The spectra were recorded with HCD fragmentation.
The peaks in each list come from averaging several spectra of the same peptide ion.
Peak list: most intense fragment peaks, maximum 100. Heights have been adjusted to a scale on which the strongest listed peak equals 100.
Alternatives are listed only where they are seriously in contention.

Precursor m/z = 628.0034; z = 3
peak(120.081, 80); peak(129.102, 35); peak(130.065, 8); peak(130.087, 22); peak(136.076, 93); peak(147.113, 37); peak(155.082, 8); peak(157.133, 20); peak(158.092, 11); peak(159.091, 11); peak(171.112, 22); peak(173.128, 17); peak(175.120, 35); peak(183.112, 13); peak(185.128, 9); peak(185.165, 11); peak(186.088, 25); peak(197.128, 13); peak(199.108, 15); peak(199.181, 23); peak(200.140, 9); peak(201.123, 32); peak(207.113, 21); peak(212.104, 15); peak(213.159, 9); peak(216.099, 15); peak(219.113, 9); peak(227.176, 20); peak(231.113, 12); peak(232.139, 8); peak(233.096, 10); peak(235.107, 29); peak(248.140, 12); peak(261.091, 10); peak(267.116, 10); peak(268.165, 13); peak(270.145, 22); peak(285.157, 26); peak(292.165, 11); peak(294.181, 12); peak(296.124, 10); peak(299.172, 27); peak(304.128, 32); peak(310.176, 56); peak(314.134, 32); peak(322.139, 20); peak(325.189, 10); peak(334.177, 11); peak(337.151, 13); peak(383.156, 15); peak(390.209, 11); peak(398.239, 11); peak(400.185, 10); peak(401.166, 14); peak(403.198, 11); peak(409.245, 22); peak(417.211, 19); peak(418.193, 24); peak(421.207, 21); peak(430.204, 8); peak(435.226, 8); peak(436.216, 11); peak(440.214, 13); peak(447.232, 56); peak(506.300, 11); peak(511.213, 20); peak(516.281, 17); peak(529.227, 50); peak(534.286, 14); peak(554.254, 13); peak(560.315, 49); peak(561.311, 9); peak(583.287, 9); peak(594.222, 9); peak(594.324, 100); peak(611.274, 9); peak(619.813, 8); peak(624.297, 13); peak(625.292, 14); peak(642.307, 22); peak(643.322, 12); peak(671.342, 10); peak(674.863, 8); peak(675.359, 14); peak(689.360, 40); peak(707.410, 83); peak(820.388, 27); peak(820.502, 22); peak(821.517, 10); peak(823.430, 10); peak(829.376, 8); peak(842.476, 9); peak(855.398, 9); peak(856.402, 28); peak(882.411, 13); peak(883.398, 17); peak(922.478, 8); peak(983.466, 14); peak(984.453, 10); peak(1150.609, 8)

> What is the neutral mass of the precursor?
1880.988 Da; that is (m/z − 1.00728) times 3.

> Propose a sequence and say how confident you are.
LSSFVPTDSQIIGQVYK - near certain, 99%

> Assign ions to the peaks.
y1 at 147.113 | y2 at 310.176 | y3 at 409.245 | y5 at 594.324 | y6 at 707.410 | y7 at 820.502 | y10 at 1150.609 | y12^2 at 674.863 | b2 at 201.123 | b4 at 435.226 | b5 at 534.286 | y1-18 at 129.102 | y1-17 at 130.087 | y2-18 at 292.165 | b2-18 at 183.112 | b3-18 at 270.145 | b4-18 at 417.211 | b5-18 at 516.281 | a2 at 173.128 | a5 at 506.300 | internal GQV at 285.157 | internal PTD-18 at 296.124 | internal IGQ at 299.172 | internal SSF-18 at 304.128 | internal PTD at 314.134 | internal SSF at 322.139 | internal SFV at 334.177 | internal IGQV at 398.239 | internal PTDS at 401.166 | internal SSFV at 421.207 | internal PTDSQ at 529.227 | internal PTDSQI at 642.307 | imm(F) at 120.081 | imm(Y) at 136.076 | y7 M+1 at 821.517

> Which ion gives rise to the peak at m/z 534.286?
The signal at m/z 534.286 corresponds to b5, namely the first 5 residues (LSSFV), charge 1+.